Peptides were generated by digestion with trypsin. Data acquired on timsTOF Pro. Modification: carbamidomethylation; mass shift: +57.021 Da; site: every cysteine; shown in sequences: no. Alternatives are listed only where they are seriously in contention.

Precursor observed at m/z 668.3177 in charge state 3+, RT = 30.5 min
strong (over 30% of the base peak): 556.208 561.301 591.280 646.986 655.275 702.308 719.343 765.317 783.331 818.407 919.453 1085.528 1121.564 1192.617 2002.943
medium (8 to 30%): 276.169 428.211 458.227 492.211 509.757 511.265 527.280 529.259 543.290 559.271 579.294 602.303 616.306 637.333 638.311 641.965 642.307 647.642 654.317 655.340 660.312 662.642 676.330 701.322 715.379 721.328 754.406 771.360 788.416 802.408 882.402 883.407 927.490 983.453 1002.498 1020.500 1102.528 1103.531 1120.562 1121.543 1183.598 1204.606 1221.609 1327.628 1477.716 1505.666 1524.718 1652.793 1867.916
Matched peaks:
y4: 556.208
y5 +V: 655.275
y6 +Q: 783.331
y7 +V: 882.402
y8 +T: 983.453
y11 +KDT: 1327.628
y13^2 +VD: 771.360
b5: 561.301
b6 +D: 676.330
b8 +KD: 919.453
b9 +T: 1020.500
b10 +T: 1121.543
y4-CH4SO: 492.211
y5-CH4SO: 591.280
y6-H2O: 765.317
y7-CH4SO: 818.407
y13-CH4SO: 1477.716
y14-NH3: 1652.793
b5-H2O: 543.290
b9-H2O: 1002.498
b10-H2O: 1103.531
b11-NH3^2: 602.303
b13-H2O^2: 715.379
precursor-CH4SO^3: 646.986
precursor-NH3^3: 662.642
precursor: 2002.943
y7 M+1: 883.407
Sequence: ADFKVDKDTTVQVDM[Oxidation]M[Oxidation]K
Probability correct: 0.99
Other contenders: none close
Chemical formula: C84H139N21O31S2
Monoisotopic mass: 2001.9387 Da
Mass error: -3.7 ppm
Matched intensity: 50%
Measured neutral mass: 2001.931 Da